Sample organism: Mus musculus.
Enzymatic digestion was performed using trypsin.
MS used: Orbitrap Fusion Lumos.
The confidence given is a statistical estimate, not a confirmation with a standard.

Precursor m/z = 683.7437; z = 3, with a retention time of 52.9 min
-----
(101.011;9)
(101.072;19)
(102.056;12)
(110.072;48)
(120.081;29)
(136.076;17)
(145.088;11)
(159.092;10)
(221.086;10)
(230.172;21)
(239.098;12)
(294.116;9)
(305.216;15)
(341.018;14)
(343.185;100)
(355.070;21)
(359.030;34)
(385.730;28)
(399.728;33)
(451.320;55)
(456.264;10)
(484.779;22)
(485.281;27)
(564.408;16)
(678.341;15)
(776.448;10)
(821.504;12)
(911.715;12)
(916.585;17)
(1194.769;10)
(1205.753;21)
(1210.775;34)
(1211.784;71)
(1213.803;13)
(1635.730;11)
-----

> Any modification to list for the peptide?
Yes, it is modified: a TMTpro tag on the N-terminus and a TMTpro tag on K13.

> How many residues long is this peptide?
13 residues long.

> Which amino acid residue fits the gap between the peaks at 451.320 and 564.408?
For a gap of 113.088, the match is leucine or isoleucine (L/I), with residue mass 113.084.

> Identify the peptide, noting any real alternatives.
{"(+304.21)-HENILGFIAADIK(+304.21)": "99%"}

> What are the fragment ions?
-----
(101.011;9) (?)
(101.072;19) (?)
(102.056;12) (imm(E))
(110.072;48) (imm(H))
(120.081;29) (imm(F))
(136.076;17) (?)
(145.088;11) (?)
(159.092;10) (?)
(221.086;10) (?)
(230.172;21) (?)
(239.098;12) (?)
(294.116;9) (?)
(305.216;15) (cleaved tag)
(341.018;14) (?)
(343.185;100) (b3++)
(355.070;21) (?)
(359.030;34) (?)
(385.730;28) (?)
(399.728;33) (b4++)
(451.320;55) (y1)
(456.264;10) (b5++)
(484.779;22) (b6++)
(485.281;27) (?)
(564.408;16) (y2)
(678.341;15) (?)
(776.448;10) (?)
(821.504;12) (y5)
(911.715;12) (?)
(916.585;17) (y6-H2O)
(1194.769;10) (?)
(1205.753;21) (?)
(1210.775;34) (?)
(1211.784;71) (?)
(1213.803;13) (?)
(1635.730;11) (?)
-----

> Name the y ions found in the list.
y1, y2 and y5.

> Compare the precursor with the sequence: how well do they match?
m/z (calc) = 683.7378; error = +8.6 ppm.

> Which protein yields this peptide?
Bone morphogenetic protein receptor type-1A (Bmpr1a, P36895), residues 285 to 297 (not unique: other genes encoding it, 1).